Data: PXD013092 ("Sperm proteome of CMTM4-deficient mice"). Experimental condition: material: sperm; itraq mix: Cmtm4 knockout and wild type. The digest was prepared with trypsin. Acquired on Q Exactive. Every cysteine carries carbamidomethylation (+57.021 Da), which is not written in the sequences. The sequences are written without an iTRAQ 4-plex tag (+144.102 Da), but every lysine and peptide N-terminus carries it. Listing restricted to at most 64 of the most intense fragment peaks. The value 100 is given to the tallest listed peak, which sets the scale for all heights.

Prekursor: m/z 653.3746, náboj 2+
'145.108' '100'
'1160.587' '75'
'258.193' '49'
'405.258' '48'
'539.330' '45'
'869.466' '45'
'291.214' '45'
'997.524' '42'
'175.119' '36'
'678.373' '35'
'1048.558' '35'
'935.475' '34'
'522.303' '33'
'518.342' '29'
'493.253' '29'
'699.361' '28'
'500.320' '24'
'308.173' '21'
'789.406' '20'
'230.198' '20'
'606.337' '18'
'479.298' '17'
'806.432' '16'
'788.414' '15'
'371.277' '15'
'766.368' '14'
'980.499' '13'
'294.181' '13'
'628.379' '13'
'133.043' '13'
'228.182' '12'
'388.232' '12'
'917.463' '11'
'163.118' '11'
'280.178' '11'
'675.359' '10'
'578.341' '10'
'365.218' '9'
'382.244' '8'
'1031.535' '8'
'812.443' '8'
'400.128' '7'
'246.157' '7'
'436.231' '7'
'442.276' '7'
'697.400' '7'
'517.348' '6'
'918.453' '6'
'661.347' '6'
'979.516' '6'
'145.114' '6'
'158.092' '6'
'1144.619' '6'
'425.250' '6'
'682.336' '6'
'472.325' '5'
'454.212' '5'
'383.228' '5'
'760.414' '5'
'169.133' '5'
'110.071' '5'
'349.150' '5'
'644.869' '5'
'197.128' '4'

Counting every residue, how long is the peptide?
Peptide length = 8 residues.

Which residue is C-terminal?
Lysine, K.

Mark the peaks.
145.108 (whole tag), 258.193 (b1), 405.258 (y2), 291.214 (y1), 997.524 (b7-H2O), 678.373 (y4), 1048.558 (y7), 935.475 (y6), 518.342 (y3), 500.320 (b3), 789.406 (y5-NH3), 230.198 (a1), 806.432 (y5), 788.414 (b5), 371.277 (b2), 628.379 (b4), 133.043 (C(cam) immonium), 388.232 (y2-NH3), 917.463 (y6-H2O), 1031.535 (y7-NH3), 918.453 (y6-NH3), 661.347 (y4-NH3), 472.325 (a3), 760.414 (a5), 644.869 (precursor-NH3^2)

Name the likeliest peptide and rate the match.
IIEQCLNK
Posterior probability: 99%
Competing matches: none in contention

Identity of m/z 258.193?
m/z 258.193 is assigned as b1, that is, the first residue (I), charge 1+.

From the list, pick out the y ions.
y1, y2, y3, y4, y5, y6 and y7.

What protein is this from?
NADH dehydrogenase [ubiquinone] iron-sulfur protein 2, mitochondrial (Ndufs2, Q91WD5), residues 343 to 350.

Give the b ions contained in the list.
b1, b2, b3, b4 and b5.